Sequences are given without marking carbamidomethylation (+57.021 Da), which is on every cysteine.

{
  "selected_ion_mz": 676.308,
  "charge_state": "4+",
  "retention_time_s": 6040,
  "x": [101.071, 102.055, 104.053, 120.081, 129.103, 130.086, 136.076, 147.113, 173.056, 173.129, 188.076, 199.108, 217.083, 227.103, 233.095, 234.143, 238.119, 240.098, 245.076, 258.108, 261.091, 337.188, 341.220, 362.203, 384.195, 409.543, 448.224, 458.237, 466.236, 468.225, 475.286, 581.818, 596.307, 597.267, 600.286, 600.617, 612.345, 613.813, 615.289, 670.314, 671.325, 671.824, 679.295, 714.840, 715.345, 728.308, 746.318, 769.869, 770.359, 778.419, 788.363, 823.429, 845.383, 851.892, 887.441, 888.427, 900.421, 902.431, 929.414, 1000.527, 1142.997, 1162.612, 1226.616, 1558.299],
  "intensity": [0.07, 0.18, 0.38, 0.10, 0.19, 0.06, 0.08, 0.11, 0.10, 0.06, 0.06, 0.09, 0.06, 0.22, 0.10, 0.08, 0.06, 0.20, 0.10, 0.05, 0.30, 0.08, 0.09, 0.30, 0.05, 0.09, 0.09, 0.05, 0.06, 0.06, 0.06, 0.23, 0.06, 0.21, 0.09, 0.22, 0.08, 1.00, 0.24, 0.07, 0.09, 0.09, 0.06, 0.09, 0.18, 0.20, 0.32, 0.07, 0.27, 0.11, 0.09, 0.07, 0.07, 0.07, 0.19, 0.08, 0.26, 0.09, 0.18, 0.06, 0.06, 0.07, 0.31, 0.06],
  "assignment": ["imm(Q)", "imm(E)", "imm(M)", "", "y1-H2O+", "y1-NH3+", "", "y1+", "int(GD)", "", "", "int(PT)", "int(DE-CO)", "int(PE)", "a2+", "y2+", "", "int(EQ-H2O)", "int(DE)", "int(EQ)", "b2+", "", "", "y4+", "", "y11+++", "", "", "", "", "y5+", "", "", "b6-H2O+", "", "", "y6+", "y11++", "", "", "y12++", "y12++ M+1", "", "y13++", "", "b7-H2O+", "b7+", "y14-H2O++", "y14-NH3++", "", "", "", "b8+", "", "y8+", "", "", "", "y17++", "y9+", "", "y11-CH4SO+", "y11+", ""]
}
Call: MEVGPTMVGDEQSDPELM[Oxidation]QHLGASK - 99%
PTMs: oxidation on M18; Molecular formula: C111H180N30O42S3; Matched intensity: 68%; Bonds covered: 13 of 24; Species: Homo sapiens; Order not shown by the fragments: M1-E2, V3-M7, G9-Q12, P15-E16, M18-Q19, G22-A23

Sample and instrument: The sample was obtained from Homo sapiens. The sample: method: Q Exactive, LC-MS/MS. Digestion enzyme: trypsin. Dissociation method: HCD.